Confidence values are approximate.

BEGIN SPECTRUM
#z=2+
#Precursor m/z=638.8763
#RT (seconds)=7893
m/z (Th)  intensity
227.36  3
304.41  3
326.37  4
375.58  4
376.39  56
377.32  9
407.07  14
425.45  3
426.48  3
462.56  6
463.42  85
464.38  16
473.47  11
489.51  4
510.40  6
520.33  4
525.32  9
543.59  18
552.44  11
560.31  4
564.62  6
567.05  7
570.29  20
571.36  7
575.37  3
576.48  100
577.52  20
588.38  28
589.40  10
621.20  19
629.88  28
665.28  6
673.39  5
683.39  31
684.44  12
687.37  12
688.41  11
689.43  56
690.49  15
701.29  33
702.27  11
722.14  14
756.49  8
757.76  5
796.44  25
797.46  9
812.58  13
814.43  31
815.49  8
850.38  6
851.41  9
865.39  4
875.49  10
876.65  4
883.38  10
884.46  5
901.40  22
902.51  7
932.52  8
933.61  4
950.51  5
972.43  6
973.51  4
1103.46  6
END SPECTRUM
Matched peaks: 376.39 y1 | 463.42 y2 | 576.48 y3 | 689.43 y4 | 875.49 y5 | 932.52 y6 | 510.40 y7^2 | 567.05 y8^2 | 588.38 b6 | 701.29 b7 | 814.43 b8 | 901.40 b9 | 570.29 b6-18 | 683.39 b7-18 | 796.44 b8-18 | 883.38 b9-18 | 560.31 a6 | 673.39 a7 | 629.88 p-18^2 | 377.32 y1+i | 464.38 y2+i | 571.36 b6-18+i | 577.52 y3+i | 589.40 b6+i | 684.44 b7-18+i | 690.49 y4+i | 702.27 b7+i | 797.46 b8-18+i | 815.49 b8+i | 876.65 y5+i | 884.46 b9-18+i | 902.51 b9+i | 933.61 y6+i
Putative IDs:
#1 GSLSGWILSK[TMT6plex] (99%)
PTMs: a TMT 6/10/11-plex tag on K10; Formula: C56[13C]4H98N13[15N]O16; Calculated monoisotopic mass: 1275.7390 Da; Cleavages seen: 8 of 9; Taxon: Mus musculus; Residues whose order the peaks leave open: G1-S2

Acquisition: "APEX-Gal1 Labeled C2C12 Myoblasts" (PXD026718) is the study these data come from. Taxonomy: Mus musculus. Conditions of this sample: strain: C2C12; material: myoblast cells; treatment: APEX-galectin-1 proximity labeling; extract: streptavidin enrichment of biotinylated proteins. enzyme=trypsin. The peptide ions were fragmented by CID; the mass spectrometer was Orbitrap Fusion. Expect fragment mass errors of up to 0.5 m/z.